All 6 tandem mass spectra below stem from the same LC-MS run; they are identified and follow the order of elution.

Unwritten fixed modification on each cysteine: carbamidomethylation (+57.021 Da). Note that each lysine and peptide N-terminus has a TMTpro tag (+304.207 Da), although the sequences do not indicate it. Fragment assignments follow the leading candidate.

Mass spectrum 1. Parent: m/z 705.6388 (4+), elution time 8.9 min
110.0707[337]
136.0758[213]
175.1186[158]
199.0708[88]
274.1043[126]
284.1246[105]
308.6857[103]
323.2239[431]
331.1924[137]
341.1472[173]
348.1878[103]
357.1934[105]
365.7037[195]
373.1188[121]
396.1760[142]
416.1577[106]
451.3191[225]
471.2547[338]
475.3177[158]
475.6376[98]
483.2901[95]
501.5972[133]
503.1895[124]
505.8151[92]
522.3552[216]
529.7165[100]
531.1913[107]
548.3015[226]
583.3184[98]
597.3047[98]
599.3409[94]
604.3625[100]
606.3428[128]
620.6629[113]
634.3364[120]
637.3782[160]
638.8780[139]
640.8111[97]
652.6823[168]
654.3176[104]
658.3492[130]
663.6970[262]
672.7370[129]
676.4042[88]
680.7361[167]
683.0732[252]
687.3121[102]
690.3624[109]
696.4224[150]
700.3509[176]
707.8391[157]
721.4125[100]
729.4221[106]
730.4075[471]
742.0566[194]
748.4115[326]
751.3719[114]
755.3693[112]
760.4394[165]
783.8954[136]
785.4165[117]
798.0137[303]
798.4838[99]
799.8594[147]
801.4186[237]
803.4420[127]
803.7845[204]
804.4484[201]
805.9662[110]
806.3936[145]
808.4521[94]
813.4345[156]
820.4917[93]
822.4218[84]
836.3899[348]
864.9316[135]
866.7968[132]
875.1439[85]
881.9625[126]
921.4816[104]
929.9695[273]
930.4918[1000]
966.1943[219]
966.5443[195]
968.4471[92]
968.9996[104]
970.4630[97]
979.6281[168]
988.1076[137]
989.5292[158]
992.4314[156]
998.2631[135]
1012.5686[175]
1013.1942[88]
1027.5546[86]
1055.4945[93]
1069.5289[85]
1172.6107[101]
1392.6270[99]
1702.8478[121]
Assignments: 451.3191 is y1 +K | 638.8780 is y8²⁺ | 881.9625 is y12²⁺ | 930.4918 is y13²⁺ +P | 620.6629 is y13³⁺ | 658.3492 is y14³⁺ +L | 548.3015 is b2 +DQ | 748.4115 is b4 +IS | 921.4816 is y13-H2O²⁺ | 1027.5546 is y15-H2O²⁺ | 730.4075 is b4-H2O
Sequence: DQISVLPNEQDLVREEAQK, 90%
Modifications: only the fixed ones
Intensity explained: 18%
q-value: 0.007
From protein: C-Jun-amino-terminal kinase-interacting protein 4 (SPAG9, O60271)

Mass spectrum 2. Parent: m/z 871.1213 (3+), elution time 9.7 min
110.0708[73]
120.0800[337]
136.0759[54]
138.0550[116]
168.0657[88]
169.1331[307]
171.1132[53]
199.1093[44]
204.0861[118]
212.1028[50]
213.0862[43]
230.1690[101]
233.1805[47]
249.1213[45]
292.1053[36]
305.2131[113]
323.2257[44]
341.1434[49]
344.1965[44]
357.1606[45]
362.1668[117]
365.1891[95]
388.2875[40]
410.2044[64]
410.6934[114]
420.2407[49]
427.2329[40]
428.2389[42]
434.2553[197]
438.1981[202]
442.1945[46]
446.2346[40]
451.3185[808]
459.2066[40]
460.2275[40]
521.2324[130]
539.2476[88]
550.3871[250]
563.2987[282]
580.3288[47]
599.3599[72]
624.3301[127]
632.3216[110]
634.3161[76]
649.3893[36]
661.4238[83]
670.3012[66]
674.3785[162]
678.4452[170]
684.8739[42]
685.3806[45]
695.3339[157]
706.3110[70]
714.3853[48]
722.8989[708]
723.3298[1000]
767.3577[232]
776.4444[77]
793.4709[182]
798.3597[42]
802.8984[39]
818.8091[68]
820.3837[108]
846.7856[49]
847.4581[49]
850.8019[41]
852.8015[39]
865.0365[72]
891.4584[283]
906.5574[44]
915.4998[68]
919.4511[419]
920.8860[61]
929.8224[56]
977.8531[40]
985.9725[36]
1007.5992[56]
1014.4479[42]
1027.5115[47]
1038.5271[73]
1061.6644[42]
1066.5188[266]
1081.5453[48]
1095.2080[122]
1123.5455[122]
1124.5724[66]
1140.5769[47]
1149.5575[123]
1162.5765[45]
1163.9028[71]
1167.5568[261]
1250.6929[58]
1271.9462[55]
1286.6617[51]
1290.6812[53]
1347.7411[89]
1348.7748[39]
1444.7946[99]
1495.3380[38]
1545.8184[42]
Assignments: 451.3185 is y1 +K | 550.3871 is y2 +V | 678.4452 is y3 +Q | 793.4709 is y4 +D | 906.5574 is y5 +L | 1007.5992 is y6 +T | 1250.6929 is y9 +GGE | 1347.7411 is y10 +P | 674.3785 is y10²⁺ | 1444.7946 is y11 +P | 722.8989 is y11²⁺ | 434.2553 is b1 +E | 563.2987 is b2 +E | 723.3298 is b3 +C | 820.3837 is b4 +P | 919.4511 is b5 +V | 1066.5188 is b6 +F | 1167.5568 is b7 +T | 661.4238 is y3-NH3 | 776.4444 is y4-NH3 | 714.3853 is y11-NH3²⁺ | 1149.5575 is b7-H2O | 695.3339 is a3 | 891.4584 is a5 | 1038.5271 is a6 | 171.1132 is internal-TP-CO | 199.1093 is internal-TP | 212.1028 is internal-PGG | 249.1213 is internal-FT | 341.1434 is internal-PGGE | 344.1965 is internal-PVF | 357.1606 is internal-CPV | 438.1981 is internal-PPGGE | 442.1945 is internal-PGGET | 459.2066 is internal-ETLD | 539.2476 is internal-PPGGET | 120.0800 is imm(F) | 305.2131 is whole tag
Sequence: EECPVFTPPGGETLDQVK, 99%
Modifications: only the fixed ones
Intensity explained: 62%
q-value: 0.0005
From protein: Fructose-2,6-bisphosphatase TIGAR (TIGAR, Q9NQ88)

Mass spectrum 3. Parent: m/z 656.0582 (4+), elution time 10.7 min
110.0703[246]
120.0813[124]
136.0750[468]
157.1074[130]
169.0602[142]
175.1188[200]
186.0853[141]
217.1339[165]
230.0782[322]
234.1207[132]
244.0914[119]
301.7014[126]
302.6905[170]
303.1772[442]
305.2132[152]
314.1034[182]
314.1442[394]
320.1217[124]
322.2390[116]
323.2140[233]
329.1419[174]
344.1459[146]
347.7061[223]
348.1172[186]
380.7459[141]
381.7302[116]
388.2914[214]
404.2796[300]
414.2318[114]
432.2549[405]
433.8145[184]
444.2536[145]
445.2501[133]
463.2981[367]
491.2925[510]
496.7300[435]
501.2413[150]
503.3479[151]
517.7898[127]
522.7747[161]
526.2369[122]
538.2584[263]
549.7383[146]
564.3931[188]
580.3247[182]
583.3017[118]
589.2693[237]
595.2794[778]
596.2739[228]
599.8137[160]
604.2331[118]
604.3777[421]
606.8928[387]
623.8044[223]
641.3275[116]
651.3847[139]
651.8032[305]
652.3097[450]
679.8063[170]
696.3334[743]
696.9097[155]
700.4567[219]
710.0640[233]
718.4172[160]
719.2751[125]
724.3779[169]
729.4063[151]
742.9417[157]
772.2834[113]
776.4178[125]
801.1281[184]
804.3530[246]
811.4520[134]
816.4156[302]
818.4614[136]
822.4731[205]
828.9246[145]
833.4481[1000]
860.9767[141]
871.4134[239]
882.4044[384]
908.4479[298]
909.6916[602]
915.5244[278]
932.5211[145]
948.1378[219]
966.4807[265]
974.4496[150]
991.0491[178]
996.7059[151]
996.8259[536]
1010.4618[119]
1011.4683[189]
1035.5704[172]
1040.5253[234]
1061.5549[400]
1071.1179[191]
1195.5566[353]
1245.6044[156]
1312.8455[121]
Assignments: 175.1188 is y1 +R | 303.1772 is y2 +Q | 595.2794 is y4 +YE | 696.3334 is y5 +T | 882.4044 is y6 +W | 1010.4618 is y7 +Q | 1195.5566 is y9 +GQ | 679.8063 is y10²⁺ +Y | 491.2925 is b1 +W | 604.3777 is b2 +I | 718.4172 is b3 +N | 833.4481 is b4 +D | 932.5211 is b5 +V | 1061.5549 is b6 +E | 157.1074 is y1-H2O | 496.7300 is y7-H2O²⁺ | 589.2693 is y9-H2O²⁺ | 816.4156 is b4-NH3 | 1245.6044 is b8-H2O | 463.2981 is a1 | 651.8032 is precursor-NH3⁴⁺ | 314.1442 is internal-GQQ | 344.1459 is internal-DVE | 136.0750 is imm(Y) | 305.2132 is whole tag
Sequence: WINDVEDSYGQQWTYEQR, 99%
Modifications: only the fixed ones
Intensity explained: 38%
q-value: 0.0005
From protein: Sodium/potassium-transporting ATPase subunit alpha-1 (ATP1A1, P05023)

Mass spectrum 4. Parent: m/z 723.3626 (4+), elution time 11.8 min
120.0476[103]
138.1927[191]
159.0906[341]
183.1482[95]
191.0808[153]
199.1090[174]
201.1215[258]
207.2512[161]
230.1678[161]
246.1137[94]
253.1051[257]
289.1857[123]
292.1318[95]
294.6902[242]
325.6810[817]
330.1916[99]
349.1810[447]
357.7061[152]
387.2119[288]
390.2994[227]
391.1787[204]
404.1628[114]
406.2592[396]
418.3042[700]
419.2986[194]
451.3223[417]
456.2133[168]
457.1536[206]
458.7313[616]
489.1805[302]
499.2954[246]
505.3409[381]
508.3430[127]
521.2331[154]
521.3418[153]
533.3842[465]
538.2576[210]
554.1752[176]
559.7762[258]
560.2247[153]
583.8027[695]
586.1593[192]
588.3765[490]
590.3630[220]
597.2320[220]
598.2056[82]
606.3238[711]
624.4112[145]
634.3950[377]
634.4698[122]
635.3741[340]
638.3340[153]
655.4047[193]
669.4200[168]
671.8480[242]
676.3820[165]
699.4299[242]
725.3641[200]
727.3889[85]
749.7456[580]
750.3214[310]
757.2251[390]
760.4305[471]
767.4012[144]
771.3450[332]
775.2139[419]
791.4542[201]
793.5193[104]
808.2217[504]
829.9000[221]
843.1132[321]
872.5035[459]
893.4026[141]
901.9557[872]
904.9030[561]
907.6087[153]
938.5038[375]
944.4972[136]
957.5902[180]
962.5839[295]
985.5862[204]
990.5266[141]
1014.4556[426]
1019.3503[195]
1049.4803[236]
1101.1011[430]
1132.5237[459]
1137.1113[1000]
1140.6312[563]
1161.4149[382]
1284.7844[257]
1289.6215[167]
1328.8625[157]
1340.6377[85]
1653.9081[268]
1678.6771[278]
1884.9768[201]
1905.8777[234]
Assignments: 451.3223 is y1 +K | 588.3765 is y2 +H | 294.6902 is y2²⁺ | 725.3641 is y9²⁺ | 904.9030 is y12²⁺ +EDD | 1905.8777 is y13 +P | 418.3042 is b1 +I | 872.5035 is b5 | 985.5862 is b6 +I | 390.2994 is a1 | 957.5902 is a6 | 159.0906 is imm(W)
Sequence: IPLEDIPEDDDECSAWLHK, 90%
Modifications: only the fixed ones
Intensity explained: 15%
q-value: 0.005
From protein: 1-acyl-sn-glycerol-3-phosphate acyltransferase delta (AGPAT4, Q9NRZ5)

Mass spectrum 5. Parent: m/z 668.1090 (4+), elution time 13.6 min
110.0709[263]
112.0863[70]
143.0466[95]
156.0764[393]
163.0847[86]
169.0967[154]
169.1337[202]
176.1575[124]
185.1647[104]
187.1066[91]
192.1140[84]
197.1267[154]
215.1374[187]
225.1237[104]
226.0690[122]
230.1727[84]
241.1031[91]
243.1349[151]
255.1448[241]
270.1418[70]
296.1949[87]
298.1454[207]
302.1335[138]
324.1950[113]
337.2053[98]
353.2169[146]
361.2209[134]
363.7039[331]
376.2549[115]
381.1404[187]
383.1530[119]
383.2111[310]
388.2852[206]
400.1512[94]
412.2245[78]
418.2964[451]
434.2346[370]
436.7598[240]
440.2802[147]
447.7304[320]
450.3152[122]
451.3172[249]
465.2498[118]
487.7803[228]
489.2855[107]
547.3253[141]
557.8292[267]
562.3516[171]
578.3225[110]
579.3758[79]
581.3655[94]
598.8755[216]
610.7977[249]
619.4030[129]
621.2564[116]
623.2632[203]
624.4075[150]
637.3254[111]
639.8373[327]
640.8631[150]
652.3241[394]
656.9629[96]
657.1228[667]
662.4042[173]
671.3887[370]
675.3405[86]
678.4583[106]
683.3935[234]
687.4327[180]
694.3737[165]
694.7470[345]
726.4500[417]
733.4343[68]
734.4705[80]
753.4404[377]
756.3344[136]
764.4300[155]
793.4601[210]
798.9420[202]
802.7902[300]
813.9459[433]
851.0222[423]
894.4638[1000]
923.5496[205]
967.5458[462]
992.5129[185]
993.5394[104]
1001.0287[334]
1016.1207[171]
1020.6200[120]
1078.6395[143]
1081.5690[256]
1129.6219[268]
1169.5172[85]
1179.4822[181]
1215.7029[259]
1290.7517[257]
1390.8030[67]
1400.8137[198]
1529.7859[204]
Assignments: 451.3172 is y1 +K | 579.3758 is y2 +Q | 753.4404 is y4 +SS | 967.5458 is y6 +VD | 639.8373 is y9²⁺ +DPV | 652.3241 is b3 +SME | 894.4638 is b5 +IE | 993.5394 is b6 +V | 562.3516 is y2-NH3 | 1001.0287 is y16-NH3²⁺
Sequence: SMEIEVLVDADPVVDSSQK, 90%
Modifications: only the fixed ones
Intensity explained: 17%
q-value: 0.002
From protein: Cytosolic acyl coenzyme A thioester hydrolase (ACOT7, O00154)

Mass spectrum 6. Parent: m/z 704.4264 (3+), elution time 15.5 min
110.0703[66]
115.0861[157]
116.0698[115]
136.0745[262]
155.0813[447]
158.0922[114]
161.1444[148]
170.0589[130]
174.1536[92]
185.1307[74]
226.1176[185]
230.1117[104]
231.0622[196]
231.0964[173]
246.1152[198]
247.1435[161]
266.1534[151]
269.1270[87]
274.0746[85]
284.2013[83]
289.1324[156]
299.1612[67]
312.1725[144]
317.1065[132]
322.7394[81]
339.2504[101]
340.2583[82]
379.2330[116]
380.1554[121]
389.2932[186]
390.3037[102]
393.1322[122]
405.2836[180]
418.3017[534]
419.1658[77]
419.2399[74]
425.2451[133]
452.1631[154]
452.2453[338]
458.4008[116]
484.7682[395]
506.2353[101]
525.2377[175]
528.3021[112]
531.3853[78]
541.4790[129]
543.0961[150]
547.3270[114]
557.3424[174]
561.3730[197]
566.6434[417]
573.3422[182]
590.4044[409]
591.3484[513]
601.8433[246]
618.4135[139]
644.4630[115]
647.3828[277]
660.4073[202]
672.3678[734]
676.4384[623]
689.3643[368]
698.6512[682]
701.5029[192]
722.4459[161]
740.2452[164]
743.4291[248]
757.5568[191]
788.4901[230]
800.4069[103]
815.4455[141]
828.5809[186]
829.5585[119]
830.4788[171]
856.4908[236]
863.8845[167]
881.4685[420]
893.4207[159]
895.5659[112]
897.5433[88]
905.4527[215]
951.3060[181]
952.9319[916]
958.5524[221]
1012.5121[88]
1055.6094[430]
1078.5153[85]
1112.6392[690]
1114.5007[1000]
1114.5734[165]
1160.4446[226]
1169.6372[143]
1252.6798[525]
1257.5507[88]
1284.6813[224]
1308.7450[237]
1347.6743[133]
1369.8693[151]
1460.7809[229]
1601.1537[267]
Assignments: 419.2399 is y3 +IMR | 830.4788 is y7 | 958.5524 is y8 +Q | 1055.6094 is y9 +P | 528.3021 is y9²⁺ | 1112.6392 is y10 +G | 1169.6372 is y11 +G | 418.3017 is b1 +L | 531.3853 is b2 +I | 644.4630 is b3 +I | 757.5568 is b4 +L | 828.5809 is b5 +A | 158.0922 is y1-NH3 | 289.1324 is y2-NH3 | 390.3037 is a1
Sequence: LIILANGGPQALVQIMR, 99%
Modifications: only the fixed ones
Intensity explained: 15%
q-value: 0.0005
From protein: Junction plakoglobin (JUP, P14923)

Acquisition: This one is from Homo sapiens. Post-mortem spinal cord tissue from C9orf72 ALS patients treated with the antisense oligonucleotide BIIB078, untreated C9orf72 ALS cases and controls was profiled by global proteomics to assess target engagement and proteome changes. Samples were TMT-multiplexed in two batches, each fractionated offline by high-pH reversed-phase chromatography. The sample: run type: fraction series; material: spinal cord tissue; extract: high-pH reversed-phase peptide fraction; fraction: 60. Proteolytic enzyme: trypsin. Fragmentation: HCD; instrument: Orbitrap Astral.